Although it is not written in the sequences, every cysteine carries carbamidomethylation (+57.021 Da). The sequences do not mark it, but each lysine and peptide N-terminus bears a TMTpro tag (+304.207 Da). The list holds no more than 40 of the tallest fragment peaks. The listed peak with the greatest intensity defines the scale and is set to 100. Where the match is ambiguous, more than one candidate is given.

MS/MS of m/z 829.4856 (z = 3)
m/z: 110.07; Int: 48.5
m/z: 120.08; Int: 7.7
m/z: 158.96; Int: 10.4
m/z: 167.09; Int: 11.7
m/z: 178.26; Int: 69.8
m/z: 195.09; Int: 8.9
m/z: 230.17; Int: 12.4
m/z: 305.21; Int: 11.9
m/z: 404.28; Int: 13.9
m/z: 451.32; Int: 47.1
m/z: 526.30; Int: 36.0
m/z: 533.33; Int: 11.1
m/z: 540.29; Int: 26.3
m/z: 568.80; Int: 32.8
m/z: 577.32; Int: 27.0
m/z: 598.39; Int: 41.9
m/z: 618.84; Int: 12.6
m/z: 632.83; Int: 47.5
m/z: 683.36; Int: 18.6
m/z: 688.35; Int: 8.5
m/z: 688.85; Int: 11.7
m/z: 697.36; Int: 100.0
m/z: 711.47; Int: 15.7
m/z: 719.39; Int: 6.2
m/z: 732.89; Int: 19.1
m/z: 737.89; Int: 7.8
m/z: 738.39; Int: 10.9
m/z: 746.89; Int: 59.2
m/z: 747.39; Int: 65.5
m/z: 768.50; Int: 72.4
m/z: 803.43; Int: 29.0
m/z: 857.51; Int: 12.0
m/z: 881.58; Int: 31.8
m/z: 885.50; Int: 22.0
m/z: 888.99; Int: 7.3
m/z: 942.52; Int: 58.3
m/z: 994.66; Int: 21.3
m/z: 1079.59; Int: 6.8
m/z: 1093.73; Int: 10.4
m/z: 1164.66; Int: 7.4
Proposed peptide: VEAD[-18.0106]LAGHGQEVLIGLFK 0.50
Measured neutral mass: 2485.435 Da
Fragment ions:
m/z: 110.07; Int: 48.5 "Imm-H"
m/z: 120.08; Int: 7.7 "Imm-F"
m/z: 158.96; Int: 10.4 "n/a"
m/z: 167.09; Int: 11.7 "GH-CO internal"
m/z: 178.26; Int: 69.8 "n/a"
m/z: 195.09; Int: 8.9 "GH internal"
m/z: 230.17; Int: 12.4 "n/a"
m/z: 305.21; Int: 11.9 "whole tag"
m/z: 404.28; Int: 13.9 "b1+"
m/z: 451.32; Int: 47.1 "y1+"
m/z: 526.30; Int: 36.0 "n/a"
m/z: 533.33; Int: 11.1 "b2+"
m/z: 540.29; Int: 26.3 "b8++"
m/z: 568.80; Int: 32.8 "b9++"
m/z: 577.32; Int: 27.0 "n/a"
m/z: 598.39; Int: 41.9 "y2+"
m/z: 618.84; Int: 12.6 "n/a"
m/z: 632.83; Int: 47.5 "b10++"
m/z: 683.36; Int: 18.6 "n/a"
m/z: 688.35; Int: 8.5 "b11-H2O++"
m/z: 688.85; Int: 11.7 "b11-H2O++ isotope"
m/z: 697.36; Int: 100.0 "b11++"
m/z: 711.47; Int: 15.7 "y3+"
m/z: 719.39; Int: 6.2 "n/a"
m/z: 732.89; Int: 19.1 "n/a"
m/z: 737.89; Int: 7.8 "b12-H2O++"
m/z: 738.39; Int: 10.9 "b12-H2O++ isotope"
m/z: 746.89; Int: 59.2 "b12++"
m/z: 747.39; Int: 65.5 "b12++ isotope"
m/z: 768.50; Int: 72.4 "y4+"
m/z: 803.43; Int: 29.0 "b13++"
m/z: 857.51; Int: 12.0 "a6+"
m/z: 881.58; Int: 31.8 "y5+"
m/z: 885.50; Int: 22.0 "b6+"
m/z: 888.99; Int: 7.3 "n/a"
m/z: 942.52; Int: 58.3 "b7+"
m/z: 994.66; Int: 21.3 "y6+"
m/z: 1079.59; Int: 6.8 "b8+"
m/z: 1093.73; Int: 10.4 "y7+"
m/z: 1164.66; Int: 7.4 "n/a"

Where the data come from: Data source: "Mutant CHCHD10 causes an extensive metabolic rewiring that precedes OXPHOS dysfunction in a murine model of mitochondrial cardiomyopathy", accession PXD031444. In terms of species, the sample is from Mus musculus. Recorded for this sample: material: heart. Protease for the digest: trypsin. The fragmentation method was HCD, and the measurements were made on Orbitrap Fusion Lumos.